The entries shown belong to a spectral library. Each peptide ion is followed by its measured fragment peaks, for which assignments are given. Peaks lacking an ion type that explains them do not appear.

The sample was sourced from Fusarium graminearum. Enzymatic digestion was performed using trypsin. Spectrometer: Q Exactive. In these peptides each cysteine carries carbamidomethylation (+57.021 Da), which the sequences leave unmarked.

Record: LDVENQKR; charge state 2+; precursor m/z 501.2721
72.082 521 imm. V
84.045 56 imm. E-H2O
84.082 719 imm. K-NH3
86.097 999 imm. L/I
101.108 134 imm. K
175.119 405 y1
201.124 365 a2
229.119 414 b2
273.161 84 y4++
303.214 97 y2
328.679 96 y5-H2O++
378.707 63 y6-NH3++
387.220 364 y6++
431.275 73 y3
444.732 396 y7++
545.318 416 y4
657.333 107 y5-NH3
674.361 613 y5
756.397 66 y6-NH3
773.427 410 y6
888.457 250 y7
How sure: confident